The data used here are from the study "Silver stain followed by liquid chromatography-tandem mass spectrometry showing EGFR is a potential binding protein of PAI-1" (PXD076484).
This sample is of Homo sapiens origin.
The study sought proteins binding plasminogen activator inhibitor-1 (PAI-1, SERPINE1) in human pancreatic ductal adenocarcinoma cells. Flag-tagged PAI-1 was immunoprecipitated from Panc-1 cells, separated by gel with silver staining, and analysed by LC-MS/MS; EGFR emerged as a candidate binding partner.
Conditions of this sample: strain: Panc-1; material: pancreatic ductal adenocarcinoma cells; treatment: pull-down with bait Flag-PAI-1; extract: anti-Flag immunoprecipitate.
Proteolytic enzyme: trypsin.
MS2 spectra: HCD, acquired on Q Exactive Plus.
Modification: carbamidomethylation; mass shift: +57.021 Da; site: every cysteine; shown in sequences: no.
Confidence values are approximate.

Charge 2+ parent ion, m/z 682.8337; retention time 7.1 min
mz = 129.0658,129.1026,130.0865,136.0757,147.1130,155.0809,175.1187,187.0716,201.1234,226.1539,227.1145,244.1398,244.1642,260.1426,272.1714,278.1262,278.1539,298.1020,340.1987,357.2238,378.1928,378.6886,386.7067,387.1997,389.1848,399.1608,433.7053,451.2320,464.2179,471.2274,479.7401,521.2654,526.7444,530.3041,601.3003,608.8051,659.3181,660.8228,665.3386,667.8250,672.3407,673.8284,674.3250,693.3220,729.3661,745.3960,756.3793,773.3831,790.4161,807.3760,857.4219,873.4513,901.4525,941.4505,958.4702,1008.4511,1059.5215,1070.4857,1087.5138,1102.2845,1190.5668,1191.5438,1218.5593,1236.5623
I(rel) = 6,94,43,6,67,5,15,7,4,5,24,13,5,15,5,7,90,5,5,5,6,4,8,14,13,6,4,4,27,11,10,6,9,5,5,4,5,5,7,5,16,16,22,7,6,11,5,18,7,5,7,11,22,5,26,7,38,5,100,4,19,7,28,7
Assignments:
y1-H2O 129.1026
y1-NH3 130.0865
y1 147.1130
GE internal 187.0716
b2-NH3 227.1145
b2 244.1398
y2-H2O 260.1426
y2 278.1539
b3-NH3 340.1987
b3 357.2238
b7-H2O^2 378.1928
b7-NH3^2 378.6886
b7^2 387.1997
y3-H2O 389.1848
b8^2 451.2320
y4 464.2179
b9-NH3^2 471.2274
b9^2 479.7401
b6 672.3407
prec-H2O^2 673.8284
prec-NH3^2 674.3250
y6 693.3220
a7 745.3960
b7 773.3831
y7 807.3760
a8 873.4513
b8 901.4525
b9-NH3 941.4505
b9 958.4702
y9 1008.4511
a10 1059.5215
b10-NH3 1070.4857
b10 1087.5138
a11 1190.5668
b11 1218.5593
Leading candidate: SRLNSNTQGEMK
Conf.: 99%
Explained intensity: 82%
Bonds covered: 9 of 11
Taxon: Homo sapiens
Measured neutral mass: 1363.653 Da
Residues whose order the peaks leave open: S1-R2, N4-S5